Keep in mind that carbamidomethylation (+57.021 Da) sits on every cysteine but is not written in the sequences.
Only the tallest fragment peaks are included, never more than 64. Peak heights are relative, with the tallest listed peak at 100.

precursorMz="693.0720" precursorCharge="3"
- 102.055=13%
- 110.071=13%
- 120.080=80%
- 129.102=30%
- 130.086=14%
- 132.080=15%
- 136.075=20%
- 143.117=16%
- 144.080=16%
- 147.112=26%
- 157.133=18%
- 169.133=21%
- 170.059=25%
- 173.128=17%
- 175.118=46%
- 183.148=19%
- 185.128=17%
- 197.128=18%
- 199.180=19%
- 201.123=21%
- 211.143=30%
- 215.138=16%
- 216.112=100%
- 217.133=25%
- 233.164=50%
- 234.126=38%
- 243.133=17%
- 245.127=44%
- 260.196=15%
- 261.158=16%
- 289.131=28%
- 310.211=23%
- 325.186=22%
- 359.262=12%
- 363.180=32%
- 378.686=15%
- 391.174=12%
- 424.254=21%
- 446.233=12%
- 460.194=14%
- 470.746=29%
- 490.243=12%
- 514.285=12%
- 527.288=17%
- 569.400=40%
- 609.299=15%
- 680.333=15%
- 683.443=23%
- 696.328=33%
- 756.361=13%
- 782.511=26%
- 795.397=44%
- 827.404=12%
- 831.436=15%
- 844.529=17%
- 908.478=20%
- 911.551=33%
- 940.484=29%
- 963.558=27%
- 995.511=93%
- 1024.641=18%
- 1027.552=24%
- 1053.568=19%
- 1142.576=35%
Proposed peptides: {"LFKDHDLALLEVNPLVIK": 0.99}
PTMs: none | Calculated mass: 2076.1983 Da | Share of listed intensity explained: 37% | Residues the ladder does not order: L1-F2, K3-D6, L7-A8, P14-L15
Peak assignments: 102.055 -> imm. E, 110.071 -> imm. H, 120.080 -> imm. F, 129.102 -> y1-H2O, 130.086 -> y1-NH3, 147.112 -> y1, 233.164 -> a2, 260.196 -> y2, 261.158 -> b2, 310.211 -> internal PLV, 325.186 -> internal NPL, 359.262 -> y3, 378.686 -> b6++, 424.254 -> internal VNPL, 470.746 -> b8++, 527.288 -> b9++, 569.400 -> y5, 683.443 -> y6, 756.361 -> b6, 782.511 -> y7, 911.551 -> y8, 940.484 -> b8, 1024.641 -> y9, 1053.568 -> b9

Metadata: Peptides were produced with trypsin as the protease. Mass spectrometer: Q Exactive HF. Fragmentation method: HCD.